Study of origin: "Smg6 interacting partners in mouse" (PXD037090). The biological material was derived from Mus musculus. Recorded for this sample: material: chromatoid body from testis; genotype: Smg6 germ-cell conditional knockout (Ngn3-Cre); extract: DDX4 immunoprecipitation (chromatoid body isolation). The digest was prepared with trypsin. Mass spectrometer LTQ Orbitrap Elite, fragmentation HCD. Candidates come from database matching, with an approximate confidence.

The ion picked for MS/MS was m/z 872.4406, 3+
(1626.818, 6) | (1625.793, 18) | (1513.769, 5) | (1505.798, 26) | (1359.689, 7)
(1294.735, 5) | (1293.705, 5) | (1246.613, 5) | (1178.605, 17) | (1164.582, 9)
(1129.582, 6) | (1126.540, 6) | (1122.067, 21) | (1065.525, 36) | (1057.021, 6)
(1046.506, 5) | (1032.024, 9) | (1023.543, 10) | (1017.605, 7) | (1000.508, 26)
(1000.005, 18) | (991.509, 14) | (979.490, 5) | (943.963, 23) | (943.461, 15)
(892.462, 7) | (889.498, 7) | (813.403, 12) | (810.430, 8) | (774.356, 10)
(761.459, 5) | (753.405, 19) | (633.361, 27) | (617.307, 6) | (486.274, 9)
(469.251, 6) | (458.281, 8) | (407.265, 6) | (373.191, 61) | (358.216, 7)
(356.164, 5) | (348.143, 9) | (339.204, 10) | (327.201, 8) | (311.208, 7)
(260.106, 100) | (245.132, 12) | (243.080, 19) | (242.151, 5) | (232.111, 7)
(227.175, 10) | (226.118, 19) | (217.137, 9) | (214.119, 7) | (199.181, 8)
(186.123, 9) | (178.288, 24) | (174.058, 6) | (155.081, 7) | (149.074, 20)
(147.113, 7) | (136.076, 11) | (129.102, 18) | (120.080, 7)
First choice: MQLIMLCYNPDFEKQKPEFLK (near certain)
Intensity explained: 67%; Backbone bonds with an ion: 12 of 20; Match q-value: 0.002; Species: Mus musculus; Neutral mass: 2614.300 Da
Annotation: 147.113 [y1]; 407.265 [y3]; 633.361 [y5]; 761.459 [y6]; 1017.605 [y8]; 1505.798 [y12]; 753.405 [y12++]; 810.430 [y13++]; 943.461 [y15++]; 1000.005 [y16++]; 1065.525 [y17++]; 1122.067 [y18++]; 1178.605 [y19++]; 260.106 [b2]; 373.191 [b3]; 486.274 [b4]; 129.102 [y1-H2O]; 243.080 [b2-NH3]; 356.164 [b3-NH3]; 469.251 [b4-NH3]; 232.111 [a2]; 458.281 [a4]; 199.181 [LI-CO internal]; 217.137 [IM-CO internal]; 227.175 [LI internal]; 242.151 [QL internal]; 245.132 [IM internal]; 348.143 [MLC internal]; 358.216 [LIM internal]; 120.080 [F immonium]; 136.076 [Y immonium]; 943.963 [y15++ M+1]; 1000.508 [y16++ M+1]